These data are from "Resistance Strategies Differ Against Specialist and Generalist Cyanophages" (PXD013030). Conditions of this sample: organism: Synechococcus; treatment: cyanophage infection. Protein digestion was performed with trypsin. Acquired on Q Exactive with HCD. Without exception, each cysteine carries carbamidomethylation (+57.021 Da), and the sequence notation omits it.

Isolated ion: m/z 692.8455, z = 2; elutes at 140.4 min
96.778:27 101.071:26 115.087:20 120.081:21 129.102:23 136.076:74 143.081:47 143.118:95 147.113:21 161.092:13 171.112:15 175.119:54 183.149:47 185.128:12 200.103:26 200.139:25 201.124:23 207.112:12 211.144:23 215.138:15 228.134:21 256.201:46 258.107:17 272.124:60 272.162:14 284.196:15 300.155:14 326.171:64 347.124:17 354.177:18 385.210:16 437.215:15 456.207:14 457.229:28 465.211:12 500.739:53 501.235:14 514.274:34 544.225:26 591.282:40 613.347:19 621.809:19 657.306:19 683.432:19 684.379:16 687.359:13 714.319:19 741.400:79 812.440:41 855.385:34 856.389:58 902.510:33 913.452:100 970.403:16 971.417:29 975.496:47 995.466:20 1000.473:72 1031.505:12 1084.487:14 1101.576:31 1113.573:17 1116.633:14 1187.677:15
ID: AAELSPEHLFDR (99%)
Chemical formula: C61H93N17O20; Monoisotopic mass: 1383.6783 Da; Intensity explained: 21%; Bonds covered: 7 of 11; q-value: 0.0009; Precursor neutral mass: 1383.676 Da; Order not shown by the fragments: P6-E7, H8-L9, F10-D11
Matched peaks: y7 (913.452), b3 (272.124), y1 (175.119), b2 (143.081), y7(2+) (457.229), immonium F (120.081), a2 (115.087), y10(2+) (621.809), y9 (1113.573), b4 (385.210), y3 (437.215), y5 (687.359)